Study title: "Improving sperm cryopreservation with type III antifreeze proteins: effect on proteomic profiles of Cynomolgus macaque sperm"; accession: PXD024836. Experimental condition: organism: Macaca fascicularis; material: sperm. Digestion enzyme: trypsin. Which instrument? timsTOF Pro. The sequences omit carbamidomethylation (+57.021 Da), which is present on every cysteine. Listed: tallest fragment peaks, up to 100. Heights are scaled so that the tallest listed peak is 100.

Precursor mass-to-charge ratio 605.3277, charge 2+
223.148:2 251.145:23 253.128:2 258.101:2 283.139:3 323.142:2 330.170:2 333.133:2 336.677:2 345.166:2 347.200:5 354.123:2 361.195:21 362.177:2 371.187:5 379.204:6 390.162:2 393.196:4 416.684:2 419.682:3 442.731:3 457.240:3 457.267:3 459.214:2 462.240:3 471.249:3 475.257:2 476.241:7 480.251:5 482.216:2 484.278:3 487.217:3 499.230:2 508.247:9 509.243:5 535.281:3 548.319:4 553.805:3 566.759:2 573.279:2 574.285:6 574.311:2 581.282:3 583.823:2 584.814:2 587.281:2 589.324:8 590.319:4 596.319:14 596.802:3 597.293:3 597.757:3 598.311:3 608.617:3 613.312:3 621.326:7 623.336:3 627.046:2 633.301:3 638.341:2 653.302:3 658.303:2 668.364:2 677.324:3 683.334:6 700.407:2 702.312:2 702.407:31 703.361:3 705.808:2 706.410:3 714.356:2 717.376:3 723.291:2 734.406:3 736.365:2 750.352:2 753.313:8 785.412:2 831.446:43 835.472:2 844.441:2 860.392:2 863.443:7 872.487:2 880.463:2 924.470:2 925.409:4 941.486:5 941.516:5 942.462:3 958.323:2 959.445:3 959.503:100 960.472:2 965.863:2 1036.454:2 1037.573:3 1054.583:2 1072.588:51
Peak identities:
| m/z | ion |
|---|---|
| 251.145 | b2 |
| 330.170 | y3-NH3 |
| 347.200 | y3 |
| 361.195 | b3-H2O |
| 362.177 | b3-NH3 |
| 371.187 | int LQE |
| 379.204 | b3 |
| 459.214 | y4-NH3 |
| 471.249 | y8-H2O++ |
| 476.241 | y4 |
| 480.251 | y8++ |
| 508.247 | b4 |
| 589.324 | y5 |
| 596.319 | prec-H2O++ |
| 621.326 | b5 |
| 702.407 | y6 |
| 717.376 | b6-NH3 |
| 734.406 | b6 |
| 831.446 | y7 |
| 863.443 | b7 |
| 941.486 | y8-H2O |
| 959.503 | y8 |
| 1054.583 | y9-H2O |
| 1072.588 | y9 |
Candidates:
  HLQELLETAR | 0.99
Mods: none
Chemical formula: C52H88N16O17
Theoretical neutral mass: 1208.6513 Da
Precursor error: -8.7 ppm
Share of listed intensity explained: 63%
Measured neutral mass: 1208.641 Da
Residues whose order the peaks leave open: T8-R10